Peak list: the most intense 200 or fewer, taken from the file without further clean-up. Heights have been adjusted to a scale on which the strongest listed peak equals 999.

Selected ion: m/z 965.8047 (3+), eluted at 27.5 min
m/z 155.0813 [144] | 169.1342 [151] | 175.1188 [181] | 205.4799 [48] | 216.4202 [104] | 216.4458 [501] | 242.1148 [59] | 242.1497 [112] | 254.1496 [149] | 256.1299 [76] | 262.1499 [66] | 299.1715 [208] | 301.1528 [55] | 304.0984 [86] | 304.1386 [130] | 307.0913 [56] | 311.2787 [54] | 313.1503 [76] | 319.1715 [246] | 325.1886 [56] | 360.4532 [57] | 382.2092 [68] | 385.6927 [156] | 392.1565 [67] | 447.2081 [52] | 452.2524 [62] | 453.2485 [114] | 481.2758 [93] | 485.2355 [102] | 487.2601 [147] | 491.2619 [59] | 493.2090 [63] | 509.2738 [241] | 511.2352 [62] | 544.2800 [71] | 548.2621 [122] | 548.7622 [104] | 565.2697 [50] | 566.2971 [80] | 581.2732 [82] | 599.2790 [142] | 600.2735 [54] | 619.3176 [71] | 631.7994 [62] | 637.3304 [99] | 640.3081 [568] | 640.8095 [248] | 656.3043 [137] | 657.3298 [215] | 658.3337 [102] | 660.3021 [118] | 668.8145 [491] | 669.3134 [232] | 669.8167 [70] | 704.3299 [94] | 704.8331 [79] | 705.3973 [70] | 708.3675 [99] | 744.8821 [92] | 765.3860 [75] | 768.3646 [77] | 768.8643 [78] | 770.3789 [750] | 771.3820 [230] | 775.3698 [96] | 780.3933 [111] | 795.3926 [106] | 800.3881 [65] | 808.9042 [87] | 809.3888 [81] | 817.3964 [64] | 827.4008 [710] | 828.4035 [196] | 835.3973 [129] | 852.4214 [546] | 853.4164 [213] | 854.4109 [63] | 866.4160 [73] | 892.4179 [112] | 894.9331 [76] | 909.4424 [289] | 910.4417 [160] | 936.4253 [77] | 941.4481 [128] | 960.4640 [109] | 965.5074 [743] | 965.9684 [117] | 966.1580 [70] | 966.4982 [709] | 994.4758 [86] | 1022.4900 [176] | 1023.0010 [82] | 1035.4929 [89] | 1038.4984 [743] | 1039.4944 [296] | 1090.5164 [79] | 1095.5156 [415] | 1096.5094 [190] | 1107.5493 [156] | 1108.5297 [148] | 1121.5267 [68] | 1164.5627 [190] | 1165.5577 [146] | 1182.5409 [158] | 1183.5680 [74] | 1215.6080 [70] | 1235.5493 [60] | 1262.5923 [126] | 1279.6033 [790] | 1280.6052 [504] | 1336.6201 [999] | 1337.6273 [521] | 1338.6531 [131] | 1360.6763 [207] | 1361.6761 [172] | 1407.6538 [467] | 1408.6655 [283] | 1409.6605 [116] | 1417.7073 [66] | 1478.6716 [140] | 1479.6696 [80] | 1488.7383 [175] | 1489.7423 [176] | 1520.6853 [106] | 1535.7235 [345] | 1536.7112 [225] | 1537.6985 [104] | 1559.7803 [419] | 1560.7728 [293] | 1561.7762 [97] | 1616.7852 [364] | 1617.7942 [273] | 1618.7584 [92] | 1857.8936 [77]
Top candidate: GP(ox)KGENGPVGPTGPVGAAGPSGPNGP(ox)P(ox)GPAGSR
Probability: 0.70
Runners-up: none of these - 0.30
Precursor neutral mass: 2894.392 Da
Peaks accounted for:
175.12 y1
262.15 y2
319.17 y3
487.26 y5
544.28 y6
657.33 y7
770.38 y8
385.69 y8 2+
827.40 y9
941.45 y10
1038.50 y11
1095.52 y12
548.26 y12 2+
1182.54 y13
1279.60 y14
640.31 y14 2+
1336.62 y15
668.81 y15 2+
1407.65 y16
704.33 y16 2+
1535.72 y18
768.36 y18 2+
866.42 y20 2+
894.93 y21 2+
1022.49 y24 2+
299.17 b3
485.24 b5
599.28 b6
656.30 b7
852.42 b9
909.44 b10
1107.55 b12
1164.56 b13
1360.68 b15
1417.71 b16
1488.74 b17
744.88 b17 2+
1559.78 b18
780.39 b18 2+
1616.79 b19
808.90 b19 2+
1857.89 b22
809.39 y9-H2O
511.24 y11-NH3 2+
1262.59 y14-NH3
631.80 y14-NH3 2+
660.30 y15-NH3 2+
581.27 b6-H2O
835.40 b9-NH3
892.42 b10-NH3
1090.52 b12-NH3
800.39 b19-NH3 2+
155.08 int. GP
242.11 int. GPS
242.15 int. P(ox)K
254.15 int. GPV
256.13 int. GPT
313.15 int. GPTG
325.19 int. PVGA
452.25 int. PVGPT
453.25 int. PVGAAG
509.27 int. PVGPTG
548.76 y12 2+ isotope
640.81 y14 2+ isotope
658.33 y7 isotope
669.31 y15 2+ isotope
669.82 y15 2+ 2nd isotope
704.83 y16 2+ isotope
768.86 y18 2+ isotope
771.38 y8 isotope
828.40 y9 isotope
910.44 b10 isotope
1039.49 y11 isotope
1096.51 y12 isotope
1165.56 b13 isotope
1280.61 y14 isotope
1337.63 y15 isotope
1361.68 b15 isotope
1408.67 y16 isotope
1409.66 y16 2nd isotope
1489.74 b17 isotope
1560.77 b18 isotope
1561.78 b18 2nd isotope
1617.79 b19 isotope

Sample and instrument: The specimen is from Bos taurus. Digest: trypsin. Instrument: Q Exactive HF (fragmentation by HCD).